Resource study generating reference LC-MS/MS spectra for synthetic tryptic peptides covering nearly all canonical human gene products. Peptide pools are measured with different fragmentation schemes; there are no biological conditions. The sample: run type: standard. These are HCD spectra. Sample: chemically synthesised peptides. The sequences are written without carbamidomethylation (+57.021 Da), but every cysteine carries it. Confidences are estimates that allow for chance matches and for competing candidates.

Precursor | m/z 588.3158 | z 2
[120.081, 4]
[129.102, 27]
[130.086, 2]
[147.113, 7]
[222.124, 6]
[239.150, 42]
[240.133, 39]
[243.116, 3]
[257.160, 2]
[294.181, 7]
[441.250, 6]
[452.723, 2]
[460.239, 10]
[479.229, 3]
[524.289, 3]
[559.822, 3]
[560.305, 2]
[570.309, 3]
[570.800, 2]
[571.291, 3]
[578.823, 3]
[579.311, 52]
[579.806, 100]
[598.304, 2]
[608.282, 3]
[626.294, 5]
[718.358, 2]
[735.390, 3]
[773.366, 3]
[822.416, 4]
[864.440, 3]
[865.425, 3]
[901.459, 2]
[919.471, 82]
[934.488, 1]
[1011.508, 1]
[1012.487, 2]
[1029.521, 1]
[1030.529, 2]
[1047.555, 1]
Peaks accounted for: 120.08: F immonium; 129.10: y1-H2O; 130.09: y1-NH3; 147.11: y1; 239.15: b2-H2O; 240.13: b2-NH3; 257.16: b2; 294.18: y2; 441.25: b4; 460.24: y7++; 479.23: internal-PSFF; 524.29: y8++; 570.31: b5-H2O; 571.29: b5-NH3; 579.31: precursor-H2O++; 579.81: precursor-NH3++; 626.29: internal-PSFFF; 718.36: b6-NH3; 735.39: b6; 773.37: internal-PSFFFF; 822.42: y6; 864.44: b7-H2O; 865.43: b7-NH3; 901.46: y7-H2O; 919.47: y7; 1011.51: b8-H2O; 1012.49: b8-NH3; 1029.52: b8; 1030.53: y8-NH3; 1047.56: y8
ID: QKPSFFFFK
Assignment confidence: 99%
Modifications: none | Formula: C61H82N12O12 | Calculated mass: 1174.6175 Da | Precursor mass error: -0.4 ppm | Neutral mass: 1174.617 Da